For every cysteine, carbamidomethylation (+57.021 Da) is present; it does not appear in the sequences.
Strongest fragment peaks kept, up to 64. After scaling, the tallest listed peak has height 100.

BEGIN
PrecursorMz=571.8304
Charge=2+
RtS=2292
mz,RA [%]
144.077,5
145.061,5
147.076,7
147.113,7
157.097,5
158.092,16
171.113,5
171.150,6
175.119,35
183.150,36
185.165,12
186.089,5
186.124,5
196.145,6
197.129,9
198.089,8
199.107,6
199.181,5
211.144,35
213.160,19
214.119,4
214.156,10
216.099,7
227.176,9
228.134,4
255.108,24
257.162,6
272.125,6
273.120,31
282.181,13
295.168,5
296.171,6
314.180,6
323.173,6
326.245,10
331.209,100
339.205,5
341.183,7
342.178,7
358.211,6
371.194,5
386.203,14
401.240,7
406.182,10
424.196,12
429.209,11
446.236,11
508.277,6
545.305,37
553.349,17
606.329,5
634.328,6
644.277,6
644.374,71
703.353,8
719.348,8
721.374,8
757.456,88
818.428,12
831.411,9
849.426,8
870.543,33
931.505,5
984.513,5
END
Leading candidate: GSQILVVDGVR
Estimated probability: 0.99
Formula: C49H87N15O16
Cleavages seen: 8 of 10
Taxon: Madurella mycetomatis
Precursor neutral mass: 1141.646 Da
Residues whose order the peaks leave open: G1-S2, G9-V10
Ions assigned:
y3 331.21
y7 757.46
y6 644.37
y5 545.31
y1 175.12
y8 870.54
b3 273.12
b3-H2O 255.11
LV internal 213.16
y1-NH3 158.09
b4 386.20
LV-CO internal 185.17
y4-NH3 429.21
y4 446.24
ILV internal 326.25
IL internal 227.18
SQ-H2O internal 198.09
SQ internal 216.10
y3-NH3 314.18
a4 358.21
y2-NH3 257.16
VDG internal 272.13
VVDG internal 371.19
IL-CO internal 199.18
GV internal 157.10
b2 145.06

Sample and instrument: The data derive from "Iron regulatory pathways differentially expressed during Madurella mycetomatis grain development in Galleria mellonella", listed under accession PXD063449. Organism of origin: Madurella mycetomatis. Recorded for this sample: strain: MM55; material: mycelia; treatment: iron limitation; time: 7 days; medium: iron-deplete yeast nitrogen base with glucose and glutamine, pH 6.5; extract: SDS lysate, FASP tryptic digest. Digestion: trypsin. The mass spectrometer used was Q Exactive, with HCD as the fragmentation method.